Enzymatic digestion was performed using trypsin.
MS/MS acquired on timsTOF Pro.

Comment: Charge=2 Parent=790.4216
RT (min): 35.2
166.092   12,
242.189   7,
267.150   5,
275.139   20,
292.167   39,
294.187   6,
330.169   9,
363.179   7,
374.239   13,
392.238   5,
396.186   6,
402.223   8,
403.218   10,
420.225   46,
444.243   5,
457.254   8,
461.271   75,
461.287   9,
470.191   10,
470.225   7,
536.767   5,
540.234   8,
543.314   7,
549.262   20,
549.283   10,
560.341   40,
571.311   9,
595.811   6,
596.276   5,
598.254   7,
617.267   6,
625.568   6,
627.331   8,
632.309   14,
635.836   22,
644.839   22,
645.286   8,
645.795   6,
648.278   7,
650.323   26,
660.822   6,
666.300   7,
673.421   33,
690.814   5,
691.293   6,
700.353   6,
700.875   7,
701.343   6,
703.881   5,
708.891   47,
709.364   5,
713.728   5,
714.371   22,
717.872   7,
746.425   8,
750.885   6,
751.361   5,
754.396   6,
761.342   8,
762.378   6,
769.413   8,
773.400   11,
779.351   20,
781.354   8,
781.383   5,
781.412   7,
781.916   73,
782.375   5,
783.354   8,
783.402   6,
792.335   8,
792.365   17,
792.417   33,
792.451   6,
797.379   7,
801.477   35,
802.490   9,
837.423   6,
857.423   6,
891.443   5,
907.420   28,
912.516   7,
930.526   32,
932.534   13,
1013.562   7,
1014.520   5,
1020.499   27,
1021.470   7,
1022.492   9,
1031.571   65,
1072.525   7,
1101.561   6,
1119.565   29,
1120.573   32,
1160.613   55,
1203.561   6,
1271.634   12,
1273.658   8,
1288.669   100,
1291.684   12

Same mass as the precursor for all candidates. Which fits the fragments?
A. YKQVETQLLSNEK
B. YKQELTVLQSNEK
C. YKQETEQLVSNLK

Answer: C
Number of matched b and y ions: 6 for A, 8 for B and 20 for C.

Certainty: 99%
Fragment assignments: y11 at 1288.669, y4 at 461.271, precursor-NH3^2 at 781.916, y9 at 1031.571, y10 at 1160.613, y12^2 at 708.891, b3 at 420.225, y5 at 560.341, b2 at 292.167, y7 at 801.477, y6 at 673.421, b9 iso1 at 1120.573, y8 at 930.526, b9 at 1119.565, b7 at 907.420, b8 at 1020.499, b5 at 650.323, y11-H2O^2 at 635.836, y11^2 at 644.839, b2-NH3 at 275.139, b6 at 779.351, b4 at 549.262, b5-H2O at 632.309, y3 at 374.239, y11-NH3 at 1271.634, b6-H2O at 761.342, y8-NH3^2 at 457.254, precursor-H2O^2 at 781.412, y5-NH3 at 543.314, y9-H2O at 1013.562, y8-H2O at 912.516, b9-H2O at 1101.561, b11^2 at 660.822, y7-H2O^2 at 392.238, a6 at 751.361, y4-NH3 at 444.243